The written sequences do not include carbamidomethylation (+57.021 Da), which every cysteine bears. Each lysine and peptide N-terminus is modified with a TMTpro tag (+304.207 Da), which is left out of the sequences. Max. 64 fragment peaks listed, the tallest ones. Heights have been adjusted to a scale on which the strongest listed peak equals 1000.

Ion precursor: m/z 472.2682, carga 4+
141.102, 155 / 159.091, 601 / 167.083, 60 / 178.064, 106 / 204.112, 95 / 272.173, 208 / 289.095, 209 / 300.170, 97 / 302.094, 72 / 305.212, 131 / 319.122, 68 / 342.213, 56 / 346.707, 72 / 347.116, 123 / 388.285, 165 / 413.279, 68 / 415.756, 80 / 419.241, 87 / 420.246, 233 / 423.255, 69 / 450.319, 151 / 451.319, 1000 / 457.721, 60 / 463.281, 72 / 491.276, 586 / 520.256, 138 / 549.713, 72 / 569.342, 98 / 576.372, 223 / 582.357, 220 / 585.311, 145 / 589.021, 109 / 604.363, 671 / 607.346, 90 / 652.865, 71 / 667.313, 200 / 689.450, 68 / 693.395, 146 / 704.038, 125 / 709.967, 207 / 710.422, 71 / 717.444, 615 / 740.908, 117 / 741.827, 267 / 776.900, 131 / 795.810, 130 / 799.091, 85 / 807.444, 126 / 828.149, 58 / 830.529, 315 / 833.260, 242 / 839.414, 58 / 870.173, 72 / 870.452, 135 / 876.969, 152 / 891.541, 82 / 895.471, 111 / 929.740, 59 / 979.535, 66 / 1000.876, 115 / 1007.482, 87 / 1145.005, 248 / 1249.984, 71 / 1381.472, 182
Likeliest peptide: DALLLWCQMK
ID confidence: 0.99
PTMs: only the fixed ones
Elemental formula: C73[13C]14H142N16[15N]4O21S2
Calculated mass: 1885.0451 Da
Intensity explained: 54%
Backbone bonds with an ion: 9 of 9
Neutral mass: 1885.044 Da
What each peak is:
Imm-W	159.091
int(CQ)	289.095
int(LW)	300.170
whole tag	305.212
int(WC-CO)	319.122
int(WC)	347.116
b1	420.246
y1	451.319
a2	463.281
b2	491.276
y5-NH3²⁺	520.256
a3	576.372
y2	582.357
y6²⁺	585.311
b3	604.363
a4	689.450
y3-NH3	693.395
y3	710.422
b4	717.444
b5	830.529
y4	870.452

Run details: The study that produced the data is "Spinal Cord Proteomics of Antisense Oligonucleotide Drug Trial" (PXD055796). Taxon: Homo sapiens. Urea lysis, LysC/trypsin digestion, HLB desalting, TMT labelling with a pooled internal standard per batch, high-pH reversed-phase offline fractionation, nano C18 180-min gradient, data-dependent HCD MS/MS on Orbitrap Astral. Conditions of this sample: run type: fraction series; material: spinal cord tissue; extract: high-pH reversed-phase peptide fraction; fraction: 28. Digest: trypsin. Precursors were fragmented using HCD; instrument: Orbitrap Astral.